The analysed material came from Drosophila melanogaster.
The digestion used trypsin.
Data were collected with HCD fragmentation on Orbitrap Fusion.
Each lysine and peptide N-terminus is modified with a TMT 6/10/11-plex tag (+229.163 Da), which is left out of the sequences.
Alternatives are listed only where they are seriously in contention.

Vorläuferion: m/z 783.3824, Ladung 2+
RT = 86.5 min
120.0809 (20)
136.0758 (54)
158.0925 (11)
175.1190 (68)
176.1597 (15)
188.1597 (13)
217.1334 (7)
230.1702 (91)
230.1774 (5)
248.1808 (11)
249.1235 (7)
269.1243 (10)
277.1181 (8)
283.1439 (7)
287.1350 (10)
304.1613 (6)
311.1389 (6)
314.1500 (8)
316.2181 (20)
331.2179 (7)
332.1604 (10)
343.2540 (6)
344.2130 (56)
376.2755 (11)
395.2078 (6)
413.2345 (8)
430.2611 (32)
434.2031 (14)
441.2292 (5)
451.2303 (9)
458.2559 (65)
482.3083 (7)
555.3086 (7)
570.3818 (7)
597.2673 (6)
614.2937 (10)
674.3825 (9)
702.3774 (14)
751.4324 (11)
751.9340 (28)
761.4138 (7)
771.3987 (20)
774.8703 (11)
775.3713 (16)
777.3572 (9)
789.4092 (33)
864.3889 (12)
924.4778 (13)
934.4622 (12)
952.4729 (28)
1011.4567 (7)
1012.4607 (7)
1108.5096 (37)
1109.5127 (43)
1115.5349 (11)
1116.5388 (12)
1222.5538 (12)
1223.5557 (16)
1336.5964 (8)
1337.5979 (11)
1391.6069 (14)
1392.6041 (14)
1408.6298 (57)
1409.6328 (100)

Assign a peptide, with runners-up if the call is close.
NNPFSYYFER
Assignment confidence: firm, 99%

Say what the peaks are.
230.1702: whole tag, 175.1190: y1, 458.2559: b2, 344.2130: b1, 136.0758: immonium Y, 1109.5127: y8 M+1, 1108.5096: y8, 789.4092: b5, 430.2611: a2, 952.4729: b6, 120.0809: immonium F, 316.2181: a1, 771.3987: b5-18, 775.3713: p-17^2 M+1, 1223.5557: y9 M+1, 702.3774: b4, 434.2031: y3-17, 924.4778: a6, 1116.5388: b7 M+1, 934.4622: b6-18, 864.3889: y6, 1222.5538: y9, 1115.5349: b7, 158.0925: y1-17, 774.8703: p-17^2, 614.2937: y4, 332.1604: int(PFS), 287.1350: y2-17, 777.3572: y5, 451.2303: y3, 674.3825: a4, 314.1500: int(PFS-18), 277.1181: int(FE), 249.1235: int(FE-28), 1012.4607: y7 M+1, 761.4138: a5, 1011.4567: y7, 283.1439: int(YF-28), 555.3086: b3, 597.2673: y4-17, 304.1613: y2, 311.1389: int(YF), 441.2292: b2-17